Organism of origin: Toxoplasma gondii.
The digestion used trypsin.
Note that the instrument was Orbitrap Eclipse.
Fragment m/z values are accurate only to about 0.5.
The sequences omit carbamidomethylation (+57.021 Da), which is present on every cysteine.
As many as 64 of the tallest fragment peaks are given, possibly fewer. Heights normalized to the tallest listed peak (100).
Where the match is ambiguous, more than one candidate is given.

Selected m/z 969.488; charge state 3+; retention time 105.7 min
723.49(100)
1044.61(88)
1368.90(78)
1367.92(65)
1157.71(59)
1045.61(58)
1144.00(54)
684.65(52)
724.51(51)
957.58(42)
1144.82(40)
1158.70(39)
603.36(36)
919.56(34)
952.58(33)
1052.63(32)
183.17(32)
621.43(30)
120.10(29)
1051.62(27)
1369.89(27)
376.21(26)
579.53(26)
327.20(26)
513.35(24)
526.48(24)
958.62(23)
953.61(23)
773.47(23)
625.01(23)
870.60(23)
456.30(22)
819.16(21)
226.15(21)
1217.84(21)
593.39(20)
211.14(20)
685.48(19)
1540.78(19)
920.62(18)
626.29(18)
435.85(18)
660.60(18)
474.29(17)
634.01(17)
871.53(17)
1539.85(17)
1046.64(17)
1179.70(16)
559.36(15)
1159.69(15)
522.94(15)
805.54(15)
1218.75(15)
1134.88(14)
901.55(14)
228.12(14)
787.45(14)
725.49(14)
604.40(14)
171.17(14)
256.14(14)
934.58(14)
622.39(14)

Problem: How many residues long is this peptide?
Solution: The peptide is 28 residues long.

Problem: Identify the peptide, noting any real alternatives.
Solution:
1. TPGAFFPSFVQSASDPILSSFPLHSGGR (99%)

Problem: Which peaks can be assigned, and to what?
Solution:
y4	376.21
y5	513.35
y6	626.29
y7	723.49
y8	870.60
y8²⁺	435.85
y9	957.58
y10	1044.61
y10²⁺	522.94
y11	1157.71
y11²⁺	579.53
y13	1367.92
y13²⁺	684.65
y22²⁺	1144.00
b3	256.14
b4	327.20
b5	474.29
b6	621.43
b8	805.54
b9	952.58
b10²⁺	526.48
b11	1179.70
b12²⁺	634.01
b15	1539.85
b16²⁺	819.16
y18-H2O²⁺	919.56
y22-H2O²⁺	1134.88
b5-H2O	456.30
b6-H2O	603.36
b8-H2O	787.45
b9-H2O	934.58
a2	171.17
a3	228.12
a6	593.39
b10 or y20²⁺	1051.62
imm(F)	120.10
b6-H2O iso1	604.40
b6 iso1	622.39
y7 iso1	724.51
b9 iso1	953.61
y9 iso1	958.62
y10 iso1	1045.61
y11 iso1	1158.70
b15 iso1	1540.78

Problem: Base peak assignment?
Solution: The m/z 723.49 peak is y7, meaning the last 7 residues (PLHSGGR), charge 1+.

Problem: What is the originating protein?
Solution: Kinesin motor domain-containing protein (TGME49_267370, S8EYX5), residues 749 to 776.

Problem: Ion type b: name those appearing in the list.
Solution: b3, b4, b5, b6, b8, b9, b10, b11, b12, b15 and b16.